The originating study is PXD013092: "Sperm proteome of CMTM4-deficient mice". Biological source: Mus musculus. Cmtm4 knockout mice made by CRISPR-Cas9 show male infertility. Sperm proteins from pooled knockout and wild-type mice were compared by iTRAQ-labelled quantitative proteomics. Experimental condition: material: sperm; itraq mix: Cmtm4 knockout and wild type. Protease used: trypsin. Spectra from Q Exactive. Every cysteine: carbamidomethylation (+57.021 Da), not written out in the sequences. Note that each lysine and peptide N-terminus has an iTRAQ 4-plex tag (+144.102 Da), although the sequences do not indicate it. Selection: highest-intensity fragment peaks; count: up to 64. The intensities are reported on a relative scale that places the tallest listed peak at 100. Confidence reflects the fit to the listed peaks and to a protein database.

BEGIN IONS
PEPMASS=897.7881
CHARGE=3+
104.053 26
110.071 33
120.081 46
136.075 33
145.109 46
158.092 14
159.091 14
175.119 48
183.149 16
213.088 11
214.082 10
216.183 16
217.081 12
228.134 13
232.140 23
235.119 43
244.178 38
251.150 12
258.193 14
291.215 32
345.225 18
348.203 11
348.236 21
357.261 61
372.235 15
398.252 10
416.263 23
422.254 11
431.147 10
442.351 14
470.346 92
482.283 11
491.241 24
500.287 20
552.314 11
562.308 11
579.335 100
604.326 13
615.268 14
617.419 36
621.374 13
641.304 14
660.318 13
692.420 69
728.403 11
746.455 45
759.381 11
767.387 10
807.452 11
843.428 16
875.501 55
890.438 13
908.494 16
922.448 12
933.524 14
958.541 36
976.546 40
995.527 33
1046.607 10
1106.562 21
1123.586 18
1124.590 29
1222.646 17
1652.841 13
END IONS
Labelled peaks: {"175.119": "y1", "232.140": "y2", "345.225": "y3", "482.283": "y4", "579.335": "y5", "692.420": "y6", "807.452": "y7", "908.494": "y8", "995.527": "y9", "1123.586": "y10", "1222.646": "y11", "244.178": "b1", "357.261": "b2", "470.346": "b3", "617.419": "b4", "746.455": "b5", "875.501": "b6", "976.546": "b7", "158.092": "y1-NH3", "562.308": "y5-NH3", "1106.562": "y10-NH3", "958.541": "b7-H2O", "216.183": "a1", "442.351": "a3", "217.081": "int(TD)", "228.134": "int(VQ)", "235.119": "int(PH)", "251.150": "int(HL)", "348.203": "int(IPH)", "104.053": "M immonium", "110.071": "H immonium", "120.081": "F immonium", "145.109": "whole tag"}
First choice: VIIFEETMSGSMVQSTDIPHLGR
Posterior probability: 0.99
Runners-up: nothing close
Modifications: only the fixed ones
Formula: C114[13C]3H191N30[15N]O37S2
Monoisotopic mass: 2690.3530 Da
Precursor error: -3.9 ppm
Share of listed intensity explained: 69%
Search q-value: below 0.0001
Source protein: Beta-galactosidase-1-like protein 2 (Glb1l2, Q3UPY5)
Residues: 609-631